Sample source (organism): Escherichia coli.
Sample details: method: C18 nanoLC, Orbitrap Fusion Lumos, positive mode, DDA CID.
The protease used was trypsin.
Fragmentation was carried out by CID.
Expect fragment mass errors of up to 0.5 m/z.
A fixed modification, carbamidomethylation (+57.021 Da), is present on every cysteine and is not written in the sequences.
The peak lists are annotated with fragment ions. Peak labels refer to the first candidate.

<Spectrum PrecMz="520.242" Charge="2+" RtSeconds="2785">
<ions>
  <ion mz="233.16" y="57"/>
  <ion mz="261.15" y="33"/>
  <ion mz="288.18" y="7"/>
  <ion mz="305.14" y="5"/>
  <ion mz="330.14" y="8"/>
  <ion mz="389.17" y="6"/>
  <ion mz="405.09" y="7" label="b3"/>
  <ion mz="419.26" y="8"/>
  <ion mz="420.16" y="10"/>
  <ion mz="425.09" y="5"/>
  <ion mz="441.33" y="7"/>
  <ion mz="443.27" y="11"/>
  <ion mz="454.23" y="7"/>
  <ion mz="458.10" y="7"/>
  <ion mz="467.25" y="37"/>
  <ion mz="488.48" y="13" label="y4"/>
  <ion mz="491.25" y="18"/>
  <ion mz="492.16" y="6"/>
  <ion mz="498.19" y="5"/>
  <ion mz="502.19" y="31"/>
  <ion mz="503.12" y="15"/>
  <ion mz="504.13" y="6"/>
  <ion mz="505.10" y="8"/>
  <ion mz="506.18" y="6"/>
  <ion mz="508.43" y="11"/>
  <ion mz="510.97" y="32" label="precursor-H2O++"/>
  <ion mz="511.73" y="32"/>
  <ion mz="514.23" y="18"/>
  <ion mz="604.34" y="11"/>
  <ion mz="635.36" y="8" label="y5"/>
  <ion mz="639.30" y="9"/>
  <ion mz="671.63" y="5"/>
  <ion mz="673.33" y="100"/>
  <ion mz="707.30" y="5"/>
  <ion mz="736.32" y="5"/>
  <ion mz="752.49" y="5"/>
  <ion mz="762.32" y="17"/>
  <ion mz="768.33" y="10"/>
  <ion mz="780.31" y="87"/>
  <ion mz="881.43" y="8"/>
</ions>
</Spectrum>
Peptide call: M[Oxidation]AWFANQR - 90%
Share of listed intensity explained: 9% | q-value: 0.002 | Protein match: Co-chaperone protein DjlA (djlA, Q7AHS5) | Residues: 41-48 | Organism: Escherichia coli